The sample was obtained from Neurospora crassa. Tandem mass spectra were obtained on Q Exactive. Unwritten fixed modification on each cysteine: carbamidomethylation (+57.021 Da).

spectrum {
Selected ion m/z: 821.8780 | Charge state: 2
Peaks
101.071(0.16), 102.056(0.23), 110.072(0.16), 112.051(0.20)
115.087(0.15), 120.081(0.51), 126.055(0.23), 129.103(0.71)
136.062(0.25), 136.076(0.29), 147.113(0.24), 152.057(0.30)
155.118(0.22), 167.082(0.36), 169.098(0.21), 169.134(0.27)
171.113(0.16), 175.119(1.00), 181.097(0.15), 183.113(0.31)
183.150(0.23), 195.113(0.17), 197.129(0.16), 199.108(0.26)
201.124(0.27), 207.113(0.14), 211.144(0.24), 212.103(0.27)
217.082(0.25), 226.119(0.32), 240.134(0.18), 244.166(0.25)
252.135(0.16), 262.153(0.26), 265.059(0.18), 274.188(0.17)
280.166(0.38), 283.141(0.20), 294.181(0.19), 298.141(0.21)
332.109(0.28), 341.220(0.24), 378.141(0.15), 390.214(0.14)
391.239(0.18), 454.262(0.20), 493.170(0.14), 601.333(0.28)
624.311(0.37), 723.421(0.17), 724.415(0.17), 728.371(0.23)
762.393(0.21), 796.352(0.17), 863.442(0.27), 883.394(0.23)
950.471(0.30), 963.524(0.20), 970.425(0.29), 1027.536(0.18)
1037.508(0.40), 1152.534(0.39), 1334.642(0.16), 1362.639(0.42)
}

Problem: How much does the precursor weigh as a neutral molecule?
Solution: Evaluating 2 × (m/z − 1.00728) gives 1641.741 Da.

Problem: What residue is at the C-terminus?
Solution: Arginine, written R.

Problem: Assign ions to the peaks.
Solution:
- imm. Q, 101.071
- y1, 175.119
- a2, 183.150
- b2, 211.144
- y2, 274.188
- b3-H3PO4, 280.166
- int QLV, 341.220
- b3, 378.141
- int PS(ph)ID, 493.170
- y11-H2O(2+), 624.311
- y6, 762.393
- y7, 863.442
- y8, 950.471
- y9, 1037.508
- y10, 1152.534
- y12-H3PO4, 1334.642

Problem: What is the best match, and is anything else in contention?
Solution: IPS(ph)IDSSTSCQLVR, confident